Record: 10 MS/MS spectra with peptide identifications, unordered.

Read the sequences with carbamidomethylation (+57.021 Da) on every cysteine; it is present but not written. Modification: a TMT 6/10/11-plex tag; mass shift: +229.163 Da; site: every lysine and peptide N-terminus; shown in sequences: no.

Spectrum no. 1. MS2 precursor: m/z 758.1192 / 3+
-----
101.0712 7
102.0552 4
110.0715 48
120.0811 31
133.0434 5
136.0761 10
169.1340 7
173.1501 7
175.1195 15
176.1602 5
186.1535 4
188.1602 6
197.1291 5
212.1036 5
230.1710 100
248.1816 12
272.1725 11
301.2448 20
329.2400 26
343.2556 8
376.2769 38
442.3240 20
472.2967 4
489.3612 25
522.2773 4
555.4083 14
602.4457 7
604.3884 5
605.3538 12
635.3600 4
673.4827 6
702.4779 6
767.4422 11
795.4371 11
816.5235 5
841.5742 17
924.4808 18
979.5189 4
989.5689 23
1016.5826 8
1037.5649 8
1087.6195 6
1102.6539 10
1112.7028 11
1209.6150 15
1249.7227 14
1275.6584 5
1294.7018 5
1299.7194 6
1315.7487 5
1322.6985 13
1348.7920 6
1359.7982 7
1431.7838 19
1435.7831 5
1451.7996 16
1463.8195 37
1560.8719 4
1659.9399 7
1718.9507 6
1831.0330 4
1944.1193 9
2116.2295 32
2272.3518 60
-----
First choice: VLLFNATGDRDPAALLK
P(correct): 99%
Competing matches: none found
Ion assignments:
376.28,y1
489.36,y2
602.45,y3
673.48,y4
841.57,y6
1112.70,y8
1831.03,y15
1944.12,y16
329.24,b1
442.32,b2
555.41,b3
702.48,b4
816.52,b5
1431.78,b11
1299.72,b10-NH3
301.24,a1
2272.35,precursor
120.08,F immonium
230.17,tag ion

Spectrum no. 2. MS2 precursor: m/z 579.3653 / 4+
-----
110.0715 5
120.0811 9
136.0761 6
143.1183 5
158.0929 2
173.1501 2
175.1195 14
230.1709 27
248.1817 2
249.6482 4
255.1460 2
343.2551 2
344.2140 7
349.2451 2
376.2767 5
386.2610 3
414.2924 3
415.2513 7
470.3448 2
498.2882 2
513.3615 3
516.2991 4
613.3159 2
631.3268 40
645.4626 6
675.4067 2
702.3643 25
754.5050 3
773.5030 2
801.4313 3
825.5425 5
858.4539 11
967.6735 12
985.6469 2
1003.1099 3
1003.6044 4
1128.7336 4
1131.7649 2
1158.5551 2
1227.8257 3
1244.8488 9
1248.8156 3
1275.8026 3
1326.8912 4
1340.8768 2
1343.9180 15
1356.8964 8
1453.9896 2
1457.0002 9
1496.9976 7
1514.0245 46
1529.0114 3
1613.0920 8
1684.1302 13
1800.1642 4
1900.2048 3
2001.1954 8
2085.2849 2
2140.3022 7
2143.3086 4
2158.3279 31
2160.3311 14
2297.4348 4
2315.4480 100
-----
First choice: NATDAVGIVLKELKR
P(correct): 99%
Competing matches: none found
Ion assignments:
175.12,y1
645.46,y3
1131.76,y5
1244.85,y6
1343.92,y7
1457.00,y8
1514.02,y9
1613.09,y10
1684.13,y11
1900.20,y13
344.21,b1
415.25,b2
516.30,b3
631.33,b4
702.36,b5
801.43,b6
858.45,b7
158.09,y1-NH3
1227.83,y6-NH3
1326.89,y7-NH3
1497.00,y9-NH3
498.29,b3-H2O
613.32,b4-H2O
230.17,tag ion

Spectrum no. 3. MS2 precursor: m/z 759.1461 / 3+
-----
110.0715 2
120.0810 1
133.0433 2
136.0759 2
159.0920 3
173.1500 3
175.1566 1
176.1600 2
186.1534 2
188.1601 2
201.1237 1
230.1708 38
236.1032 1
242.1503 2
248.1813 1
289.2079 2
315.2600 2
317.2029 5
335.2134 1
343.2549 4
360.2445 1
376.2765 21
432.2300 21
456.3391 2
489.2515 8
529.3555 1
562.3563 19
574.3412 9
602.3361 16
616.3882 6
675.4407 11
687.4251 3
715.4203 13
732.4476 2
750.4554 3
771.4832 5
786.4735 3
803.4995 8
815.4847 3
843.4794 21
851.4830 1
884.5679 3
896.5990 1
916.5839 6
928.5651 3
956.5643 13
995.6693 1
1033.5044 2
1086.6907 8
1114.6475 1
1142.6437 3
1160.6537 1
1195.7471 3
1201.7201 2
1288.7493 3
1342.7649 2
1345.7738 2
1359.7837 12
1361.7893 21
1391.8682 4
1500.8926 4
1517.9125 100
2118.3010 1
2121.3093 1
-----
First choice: IISLDLPVAEVYKK
P(correct): 90%
Competing matches: none found
Ion assignments:
376.28,y1
896.60,y3
995.67,y4
1195.75,y6
1391.87,y8
343.25,b1
456.34,b2
771.48,b5
884.57,b6
315.26,a1
136.08,Y immonium
230.17,tag ion

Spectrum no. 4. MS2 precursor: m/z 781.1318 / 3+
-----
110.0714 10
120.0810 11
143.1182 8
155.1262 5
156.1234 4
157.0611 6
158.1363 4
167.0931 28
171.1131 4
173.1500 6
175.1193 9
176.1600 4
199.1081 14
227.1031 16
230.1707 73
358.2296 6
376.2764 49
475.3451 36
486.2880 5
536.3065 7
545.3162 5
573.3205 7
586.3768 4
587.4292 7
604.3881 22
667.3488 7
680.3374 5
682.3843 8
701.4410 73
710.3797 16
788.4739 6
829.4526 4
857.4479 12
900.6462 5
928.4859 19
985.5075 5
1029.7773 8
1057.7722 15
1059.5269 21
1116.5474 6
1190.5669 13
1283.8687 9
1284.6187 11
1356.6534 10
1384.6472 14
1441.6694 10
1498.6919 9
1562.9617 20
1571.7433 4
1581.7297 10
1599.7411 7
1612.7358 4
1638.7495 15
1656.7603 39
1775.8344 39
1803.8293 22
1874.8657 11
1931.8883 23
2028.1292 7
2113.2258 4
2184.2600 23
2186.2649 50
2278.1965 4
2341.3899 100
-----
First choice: KLKPEYDIMCK
P(correct): 90%
Competing matches: none found
Ion assignments:
376.28,y1
536.31,y2
667.35,y3
1284.62,y8
587.43,b1
1057.77,b3
1283.87,b5
1029.78,a3
2341.39,precursor
230.17,tag ion

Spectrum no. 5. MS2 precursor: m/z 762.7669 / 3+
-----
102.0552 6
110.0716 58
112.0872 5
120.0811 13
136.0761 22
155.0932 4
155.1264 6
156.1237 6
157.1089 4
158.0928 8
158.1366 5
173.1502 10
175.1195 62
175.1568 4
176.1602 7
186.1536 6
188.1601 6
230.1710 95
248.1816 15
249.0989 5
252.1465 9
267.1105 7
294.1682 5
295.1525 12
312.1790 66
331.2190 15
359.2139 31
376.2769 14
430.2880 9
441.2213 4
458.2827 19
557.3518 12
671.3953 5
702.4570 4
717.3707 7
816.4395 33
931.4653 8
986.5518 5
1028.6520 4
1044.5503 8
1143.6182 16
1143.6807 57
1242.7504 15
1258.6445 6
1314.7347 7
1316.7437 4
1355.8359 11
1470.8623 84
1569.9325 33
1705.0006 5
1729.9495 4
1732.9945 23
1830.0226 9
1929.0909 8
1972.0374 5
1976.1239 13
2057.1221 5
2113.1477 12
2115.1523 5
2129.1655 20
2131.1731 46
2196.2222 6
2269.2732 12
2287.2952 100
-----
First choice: EVVNKDVLDVYIEHR
P(correct): 99%
Competing matches: none found
Ion assignments:
175.12,y1
312.18,y2
441.22,y3
717.37,y5
816.44,y6
931.47,y7
1044.55,y8
1143.62,y9
1258.64,y10
1729.95,y12
359.21,b1
458.28,b2
557.35,b3
671.40,b4
1028.65,b5
1143.68,b6
1242.75,b7
1355.84,b8
1470.86,b9
1569.93,b10
1732.99,b11
157.11,y1-H2O
158.09,y1-NH3
294.17,y2-H2O
295.15,y2-NH3
331.22,a1
430.29,a2
1705.00,a11
249.10,internal EH-H2O
267.11,internal EH
102.06,E immonium
110.07,H immonium
112.09,R-NH3 immonium
136.08,Y immonium
230.17,tag ion

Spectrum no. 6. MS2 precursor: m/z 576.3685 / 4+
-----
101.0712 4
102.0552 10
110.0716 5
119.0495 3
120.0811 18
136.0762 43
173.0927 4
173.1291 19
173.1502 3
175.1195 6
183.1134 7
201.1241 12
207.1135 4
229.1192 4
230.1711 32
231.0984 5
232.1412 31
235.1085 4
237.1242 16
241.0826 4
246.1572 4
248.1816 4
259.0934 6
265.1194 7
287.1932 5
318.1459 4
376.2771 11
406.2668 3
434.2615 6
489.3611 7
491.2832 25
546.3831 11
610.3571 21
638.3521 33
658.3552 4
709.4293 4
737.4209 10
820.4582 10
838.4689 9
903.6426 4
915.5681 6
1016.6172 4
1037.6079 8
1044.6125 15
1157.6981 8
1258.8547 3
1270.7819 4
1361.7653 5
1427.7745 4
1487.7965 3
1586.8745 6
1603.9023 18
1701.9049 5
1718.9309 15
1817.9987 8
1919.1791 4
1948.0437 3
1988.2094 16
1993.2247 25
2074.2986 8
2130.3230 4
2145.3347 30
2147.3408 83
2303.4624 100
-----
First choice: GAKAEEILEKGLK
P(correct): 90%
Competing matches: none found
Ion assignments:
376.28,y1
489.36,y2
546.38,y3
903.64,y4
1258.85,y7
287.19,b1
915.57,b5
1044.61,b6
1157.70,b7
1270.78,b8
1016.62,a6
102.06,E immonium
230.17,tag ion

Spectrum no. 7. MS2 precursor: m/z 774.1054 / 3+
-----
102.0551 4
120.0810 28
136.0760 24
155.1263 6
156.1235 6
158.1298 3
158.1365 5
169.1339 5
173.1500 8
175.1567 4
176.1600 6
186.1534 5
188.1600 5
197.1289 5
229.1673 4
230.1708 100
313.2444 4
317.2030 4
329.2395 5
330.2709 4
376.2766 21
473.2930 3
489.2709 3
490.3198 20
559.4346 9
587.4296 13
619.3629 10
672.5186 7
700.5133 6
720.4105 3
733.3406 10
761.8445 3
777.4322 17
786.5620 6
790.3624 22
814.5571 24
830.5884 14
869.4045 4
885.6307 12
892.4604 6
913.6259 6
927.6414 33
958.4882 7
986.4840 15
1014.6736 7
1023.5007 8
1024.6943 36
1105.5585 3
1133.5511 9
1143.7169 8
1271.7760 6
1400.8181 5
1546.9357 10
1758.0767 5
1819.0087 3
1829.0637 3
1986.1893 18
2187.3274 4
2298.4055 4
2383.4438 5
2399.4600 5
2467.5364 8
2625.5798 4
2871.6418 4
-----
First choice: VCEDGPVFYPPPKK
P(correct): 99%
Competing matches: none found
Ion assignments:
376.28,y1
830.59,y3
927.64,y4
1024.69,y5
329.24,b1
489.27,b2
733.34,b4
790.36,b5
986.48,b7
1133.55,b8
869.40,b6-H2O
958.49,a7
1105.56,a8
102.06,E immonium
120.08,F immonium
136.08,Y immonium
230.17,tag ion

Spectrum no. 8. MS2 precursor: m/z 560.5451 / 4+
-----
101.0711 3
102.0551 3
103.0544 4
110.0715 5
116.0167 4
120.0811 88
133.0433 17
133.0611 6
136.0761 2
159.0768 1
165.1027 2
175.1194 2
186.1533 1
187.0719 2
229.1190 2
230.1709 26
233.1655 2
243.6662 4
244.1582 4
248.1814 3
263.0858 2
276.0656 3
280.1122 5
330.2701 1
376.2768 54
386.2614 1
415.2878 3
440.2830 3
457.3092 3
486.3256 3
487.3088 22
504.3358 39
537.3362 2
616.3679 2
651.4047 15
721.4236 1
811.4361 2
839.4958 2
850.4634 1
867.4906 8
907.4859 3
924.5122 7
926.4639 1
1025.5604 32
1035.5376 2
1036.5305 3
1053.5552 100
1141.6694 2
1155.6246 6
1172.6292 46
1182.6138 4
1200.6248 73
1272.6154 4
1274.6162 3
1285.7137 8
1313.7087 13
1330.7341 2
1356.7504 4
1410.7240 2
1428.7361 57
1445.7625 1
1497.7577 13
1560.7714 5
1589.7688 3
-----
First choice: ARPPSEGEFIDCFQK
P(correct): 99%
Competing matches: none found
Ion assignments:
376.28,y1
504.34,y2
811.44,y4
926.46,y5
457.31,b2
867.49,b6
924.51,b7
1053.56,b8
1200.62,b9
1313.71,b10
1428.74,b11
486.33,y2-H2O
487.31,y2-NH3
244.16,y2-NH3++
440.28,b2-NH3
537.34,b3-NH3
721.42,b5-NH3
850.46,b6-NH3
907.49,b7-NH3
1035.54,b8-H2O
1036.53,b8-NH3
1182.61,b9-H2O
1410.72,b11-H2O
839.50,a6
1025.56,a8
1172.63,a9
1285.71,a10
159.08,internal EG-CO
187.07,internal EG
229.12,internal ID
276.07,internal DC
101.07,Q immonium
102.06,E immonium
120.08,F immonium
133.04,C(cam) immonium
230.17,tag ion

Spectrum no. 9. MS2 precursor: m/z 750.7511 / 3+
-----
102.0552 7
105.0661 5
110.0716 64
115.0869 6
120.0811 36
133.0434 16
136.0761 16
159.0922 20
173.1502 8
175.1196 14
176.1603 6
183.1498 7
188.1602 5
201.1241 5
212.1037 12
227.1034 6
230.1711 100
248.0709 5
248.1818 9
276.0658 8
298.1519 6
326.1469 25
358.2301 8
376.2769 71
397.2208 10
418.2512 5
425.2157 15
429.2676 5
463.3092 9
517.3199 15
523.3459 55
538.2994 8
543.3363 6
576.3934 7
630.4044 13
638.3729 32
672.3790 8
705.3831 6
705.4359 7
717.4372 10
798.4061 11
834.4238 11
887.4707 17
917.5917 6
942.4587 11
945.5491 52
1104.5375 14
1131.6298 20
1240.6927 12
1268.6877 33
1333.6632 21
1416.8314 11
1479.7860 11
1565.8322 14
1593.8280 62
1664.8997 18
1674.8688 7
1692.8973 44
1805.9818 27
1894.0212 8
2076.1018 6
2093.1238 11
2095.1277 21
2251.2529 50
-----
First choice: QAFEELRDDLVELSK
P(correct): 99%
Competing matches: none found
Ion assignments:
376.28,y1
463.31,y2
576.39,y3
705.44,y4
917.59,y6
1416.83,y10
358.23,b1
429.27,b2
705.38,b4
834.42,b5
1333.66,b9
1674.87,b12
102.06,E immonium
120.08,F immonium
230.17,tag ion

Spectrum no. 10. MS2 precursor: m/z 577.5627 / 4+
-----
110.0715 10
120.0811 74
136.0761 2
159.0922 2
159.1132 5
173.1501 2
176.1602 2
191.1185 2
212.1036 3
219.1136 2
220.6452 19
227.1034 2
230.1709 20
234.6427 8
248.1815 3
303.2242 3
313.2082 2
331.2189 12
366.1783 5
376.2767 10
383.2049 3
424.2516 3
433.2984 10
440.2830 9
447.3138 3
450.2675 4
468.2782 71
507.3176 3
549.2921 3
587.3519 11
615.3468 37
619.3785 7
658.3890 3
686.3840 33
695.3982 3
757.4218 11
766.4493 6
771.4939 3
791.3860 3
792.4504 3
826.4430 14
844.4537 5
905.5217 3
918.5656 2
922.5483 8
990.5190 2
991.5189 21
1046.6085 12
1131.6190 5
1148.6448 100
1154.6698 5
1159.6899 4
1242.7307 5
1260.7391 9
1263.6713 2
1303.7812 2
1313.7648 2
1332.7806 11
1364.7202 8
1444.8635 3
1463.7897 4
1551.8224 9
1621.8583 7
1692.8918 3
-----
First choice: THFAASVTDPERFWGK
P(correct): 99%
Competing matches: none found
Ion assignments:
376.28,y1
433.30,y2
619.38,y3
766.45,y4
922.55,y5
1148.64,y7
1263.67,y8
1364.72,y9
1463.79,y10
1621.86,y12
1692.89,y13
331.22,b1
468.28,b2
234.64,b2++
615.35,b3
686.38,b4
757.42,b5
844.45,b6
905.52,y5-NH3
1131.62,y7-NH3
450.27,b2-H2O
826.44,b6-H2O
303.22,a1
440.28,a2
587.35,a3
658.39,a4
191.12,internal FA-CO
219.11,internal FA
227.10,internal PE
383.20,internal PER
110.07,H immonium
120.08,F immonium
159.09,W immonium
230.17,tag ion

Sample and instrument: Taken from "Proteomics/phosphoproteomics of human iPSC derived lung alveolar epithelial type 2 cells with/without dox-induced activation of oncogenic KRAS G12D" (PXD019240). Origin (species): Homo sapiens. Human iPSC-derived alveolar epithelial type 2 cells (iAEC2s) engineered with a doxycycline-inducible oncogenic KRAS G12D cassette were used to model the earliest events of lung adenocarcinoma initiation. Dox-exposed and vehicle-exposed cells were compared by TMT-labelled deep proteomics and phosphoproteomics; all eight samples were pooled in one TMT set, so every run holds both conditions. The protease here was trypsin. These spectra were measured on Q Exactive HF-X. Fragment peaks have been charge-reduced to 1+ wherever their charge could be determined.